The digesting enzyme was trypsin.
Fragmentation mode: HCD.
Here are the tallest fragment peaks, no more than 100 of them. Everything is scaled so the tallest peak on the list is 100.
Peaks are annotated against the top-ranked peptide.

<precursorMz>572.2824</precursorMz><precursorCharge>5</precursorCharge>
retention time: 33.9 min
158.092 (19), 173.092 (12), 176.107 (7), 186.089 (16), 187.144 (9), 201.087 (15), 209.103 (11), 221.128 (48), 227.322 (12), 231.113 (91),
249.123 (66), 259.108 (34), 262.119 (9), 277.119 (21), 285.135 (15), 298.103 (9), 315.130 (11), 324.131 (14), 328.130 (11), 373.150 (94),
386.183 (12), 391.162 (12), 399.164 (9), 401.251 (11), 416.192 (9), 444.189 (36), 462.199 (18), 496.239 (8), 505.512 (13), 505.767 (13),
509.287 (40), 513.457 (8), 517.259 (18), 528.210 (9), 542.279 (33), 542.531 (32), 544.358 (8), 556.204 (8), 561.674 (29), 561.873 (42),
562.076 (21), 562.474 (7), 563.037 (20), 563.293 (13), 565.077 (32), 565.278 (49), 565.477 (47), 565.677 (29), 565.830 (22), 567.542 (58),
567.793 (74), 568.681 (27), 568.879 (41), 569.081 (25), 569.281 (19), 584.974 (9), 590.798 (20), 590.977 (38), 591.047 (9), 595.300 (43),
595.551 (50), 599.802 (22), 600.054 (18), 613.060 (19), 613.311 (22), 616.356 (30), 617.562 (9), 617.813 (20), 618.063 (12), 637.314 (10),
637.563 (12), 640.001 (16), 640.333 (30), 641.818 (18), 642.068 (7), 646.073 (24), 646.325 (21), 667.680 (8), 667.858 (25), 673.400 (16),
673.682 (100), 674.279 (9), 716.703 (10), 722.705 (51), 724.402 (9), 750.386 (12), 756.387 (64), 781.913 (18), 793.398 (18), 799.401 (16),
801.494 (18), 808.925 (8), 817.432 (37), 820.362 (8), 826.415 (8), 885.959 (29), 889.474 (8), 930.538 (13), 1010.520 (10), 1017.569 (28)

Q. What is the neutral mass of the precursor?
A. Result 2856.376 Da; calc: (m/z − 1.00728) × 5.

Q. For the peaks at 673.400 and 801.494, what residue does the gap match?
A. Gap 128.094: lysine (K), residue mass 128.095.

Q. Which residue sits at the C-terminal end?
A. Lysine, symbol K.

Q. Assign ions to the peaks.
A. 158.092 int. NA-28, 173.092 int. AE-28, 186.089 int. NA, 201.087 int. AE, 209.103 int. HA, 249.123 a2, 259.108 b2-18, 262.119 int. FN, 277.119 b2, 285.135 int. FH, 315.130 int. NAE, 324.131 int. HAD, 373.150 b3-18, 386.183 int. TFH, 391.162 b3, 401.251 y6(2+), 444.189 b4-18, 462.199 b4, 509.287 y8(2+), 544.358 y4, 565.830 y9(2+), 568.681 parent-18(5+), 568.879 parent-17(5+), 569.081 parent-17(5+) isotope, 569.281 parent-17(5+) 2nd isotope, 590.977 y15(3+), 616.356 y10(2+), 640.001 y16(3+), 640.333 y16(3+) isotope, 667.858 y11(2+), 673.400 y5, 673.682 y17(3+), 674.279 b6-18, 722.705 y18(3+), 724.402 y12(2+), 756.387 y19(3+), 781.913 y13(2+), 799.401 y20(3+), 801.494 y6, 808.925 y14-17(2+), 817.432 y14(2+), 885.959 y15(2+), 930.538 y7, 1017.569 y8

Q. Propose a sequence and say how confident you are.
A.
#1 EFNAETFTFHADICTLSEKERQIK, near certain, 99%

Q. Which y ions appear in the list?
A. y4, y5, y6, y7, y8, y9, y10, y11, y12, y13, y14, y15, y16, y17, y18, y19 and y20.

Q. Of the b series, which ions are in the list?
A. b2, b3 and b4.